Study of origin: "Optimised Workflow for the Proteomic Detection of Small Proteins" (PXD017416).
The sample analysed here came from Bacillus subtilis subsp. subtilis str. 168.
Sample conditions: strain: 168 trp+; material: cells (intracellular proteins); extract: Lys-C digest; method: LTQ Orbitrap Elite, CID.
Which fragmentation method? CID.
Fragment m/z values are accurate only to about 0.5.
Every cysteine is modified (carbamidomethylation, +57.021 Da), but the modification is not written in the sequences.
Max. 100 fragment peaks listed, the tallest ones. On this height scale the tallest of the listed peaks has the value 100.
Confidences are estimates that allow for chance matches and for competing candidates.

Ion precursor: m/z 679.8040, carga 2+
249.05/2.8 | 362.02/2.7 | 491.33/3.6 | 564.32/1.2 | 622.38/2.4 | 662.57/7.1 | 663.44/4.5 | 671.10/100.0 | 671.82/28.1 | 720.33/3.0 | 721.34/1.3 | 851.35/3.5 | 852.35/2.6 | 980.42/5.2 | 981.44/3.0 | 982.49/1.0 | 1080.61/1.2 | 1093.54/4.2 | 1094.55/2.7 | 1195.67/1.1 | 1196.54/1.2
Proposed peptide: QHIEMNQSEDK (fairly confident)
Molecular formula: C54H87N17O22S
Monoisotopic mass: 1357.5932 Da
From protein: Uncharacterized protein YvfG (yvfG, P71066)
Neutral mass: 1357.593 Da
Stretches of unproven order: Q1-H2, N6-K11
Peak annotations: 720.33 -> y6; 851.35 -> y7; 980.42 -> y8; 1093.54 -> y9; 249.05 -> b2-NH3; 362.02 -> b3-NH3; 491.33 -> b4-NH3; 622.38 -> b5-NH3; 671.10 -> prec-H2O²⁺; 721.34 -> y6 isotope; 981.44 -> y8 isotope; 1094.55 -> y9 isotope